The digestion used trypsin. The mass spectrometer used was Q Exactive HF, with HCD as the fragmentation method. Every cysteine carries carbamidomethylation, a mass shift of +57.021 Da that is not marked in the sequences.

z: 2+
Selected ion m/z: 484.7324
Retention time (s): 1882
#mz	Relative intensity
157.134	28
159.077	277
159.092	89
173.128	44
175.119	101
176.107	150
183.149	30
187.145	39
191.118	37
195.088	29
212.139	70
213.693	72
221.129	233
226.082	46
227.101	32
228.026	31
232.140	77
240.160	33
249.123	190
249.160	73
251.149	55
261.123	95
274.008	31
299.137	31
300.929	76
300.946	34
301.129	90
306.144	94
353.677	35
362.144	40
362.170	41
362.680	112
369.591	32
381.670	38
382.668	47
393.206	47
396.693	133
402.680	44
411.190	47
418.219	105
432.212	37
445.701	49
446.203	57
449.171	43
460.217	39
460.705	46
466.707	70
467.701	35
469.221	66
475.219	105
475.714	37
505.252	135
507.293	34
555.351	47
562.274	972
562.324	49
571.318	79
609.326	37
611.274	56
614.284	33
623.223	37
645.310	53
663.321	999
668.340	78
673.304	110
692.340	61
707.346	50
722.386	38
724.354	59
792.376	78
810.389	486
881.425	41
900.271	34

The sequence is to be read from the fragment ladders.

With m/z 484.7324 and charge 2+, the precursor has a neutral mass of 967.450 Da.

In the y series, reading runs from the C-terminus and begins at water plus a proton (19.018):
y1 175.119: +156.101 = R
y2 232.140: +57.021 = G
y3 418.219: +186.079 = W
y4 505.252: +87.033 = S
y5 562.274: +57.022 = G
y6 663.321: +101.047 = T
y7 810.389: +147.068 = F
y8 881.425: +71.036 = A
Beyond the last y ion, up to the whole peptide (MH+): 87.03 = S

We read the b series from the N-terminus, starting from a proton (1.007):
b2 159.077: +158.070 = possibly A + S, or G + T (order not shown)
b3 306.144: +147.067 = F

Peptide: SAFTGSWGR | calculated mass: 967.451 Da.

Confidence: confident
Peak assignments:
ion	m/z
b2	159.077
imm W	159.092
y1	175.119
int. FT-28	221.129
y2	232.140
int. FT	249.123
b3	306.144
y7-18^2+	396.693
y3	418.219
y8-18^2+	432.212
b5-18	446.203
y4	505.252
y5	562.274
y6-18	645.310
y6	663.321
y7-18	792.376
y7	810.389
y8	881.425